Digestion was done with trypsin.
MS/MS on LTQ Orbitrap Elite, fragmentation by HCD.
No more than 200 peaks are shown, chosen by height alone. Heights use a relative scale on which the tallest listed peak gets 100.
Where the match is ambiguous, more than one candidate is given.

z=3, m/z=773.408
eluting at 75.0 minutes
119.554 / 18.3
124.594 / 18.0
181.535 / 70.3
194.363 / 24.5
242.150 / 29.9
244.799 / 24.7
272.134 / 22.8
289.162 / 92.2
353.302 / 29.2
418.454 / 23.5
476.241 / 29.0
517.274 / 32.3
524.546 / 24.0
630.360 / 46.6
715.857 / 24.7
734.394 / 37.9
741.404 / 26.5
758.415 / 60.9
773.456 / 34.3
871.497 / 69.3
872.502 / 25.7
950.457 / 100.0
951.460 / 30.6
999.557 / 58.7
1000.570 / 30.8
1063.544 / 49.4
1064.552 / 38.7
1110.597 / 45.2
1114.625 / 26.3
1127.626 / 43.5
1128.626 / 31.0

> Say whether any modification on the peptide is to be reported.
No, nothing to report.

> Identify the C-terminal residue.
That is arginine (R).

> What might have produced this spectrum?
PGVHETLSEIQQQLQLLDNR
Conf.: 0.99
Could also be: none in contention

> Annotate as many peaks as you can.
289.162 is y(2), 517.274 is y(4), 630.360 is y(5), 758.415 is y(6), 871.497 is y(7), 999.557 is y(8), 1127.626 is y(9), 734.394 is b(7), 950.457 is b(9), 1063.544 is b(10), 272.134 is y(2)-NH3, 1110.597 is y(9)-NH3, 715.857 is b(13)-NH3++, 242.150 is internal-IQ, 872.502 is y(7) isotope, 951.460 is b(9) isotope, 1064.552 is b(10) isotope, 1128.626 is y(9) isotope

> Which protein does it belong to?
EMILIN-1 (Emilin1, Q99K41), residues 233 to 252.

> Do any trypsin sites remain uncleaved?
There are none.

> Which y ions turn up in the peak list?
y2, y4, y5, y6, y7, y8 and y9.

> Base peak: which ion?
That peak, m/z 950.457, is b(9): the first 9 residues (PGVHETLSE), charge 1+.